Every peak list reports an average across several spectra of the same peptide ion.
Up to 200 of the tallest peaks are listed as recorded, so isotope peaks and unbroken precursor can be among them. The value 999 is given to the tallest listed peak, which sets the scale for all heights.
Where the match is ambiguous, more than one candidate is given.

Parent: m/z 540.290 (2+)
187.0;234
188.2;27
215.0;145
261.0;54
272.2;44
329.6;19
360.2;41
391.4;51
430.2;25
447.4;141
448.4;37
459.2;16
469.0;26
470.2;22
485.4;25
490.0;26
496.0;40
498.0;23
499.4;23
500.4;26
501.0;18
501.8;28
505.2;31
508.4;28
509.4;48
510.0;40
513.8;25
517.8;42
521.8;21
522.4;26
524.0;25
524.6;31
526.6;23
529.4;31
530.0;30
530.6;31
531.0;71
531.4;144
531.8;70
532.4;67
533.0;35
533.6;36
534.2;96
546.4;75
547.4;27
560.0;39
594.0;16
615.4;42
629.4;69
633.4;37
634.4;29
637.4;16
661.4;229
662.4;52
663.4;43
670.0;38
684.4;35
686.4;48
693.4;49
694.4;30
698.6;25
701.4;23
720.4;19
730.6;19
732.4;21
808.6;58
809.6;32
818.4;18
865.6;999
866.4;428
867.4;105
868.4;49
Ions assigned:
- 187.0: a2
- 215.0: b2
- 272.2: b3
- 360.2: y3
- 447.4: y4
- 448.4: y4 iso1
- 531.4: p-18(2+)
- 534.2: b5
- 546.4: y5
- 547.4: y5 iso1
- 615.4: b6-18
- 633.4: b6
- 661.4: y6
- 662.4: y6 iso1
- 720.4: b7
- 808.6: y7
- 809.6: y7 iso1
- 865.6: y8
- 866.4: y8 iso1
Peptide call: TLGFDVSVNK
Estimated probability: 99%
PTMs: none | Theoretical neutral mass: 1078.5659 Da | Share of listed intensity explained: 61% | Organism: Danio rerio | Order not fixed by the main ion series: T1-L2, V8-K10

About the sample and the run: The material is from Danio rerio. Acquired with CID fragmentation. Fragment tolerance: 0.5 m/z.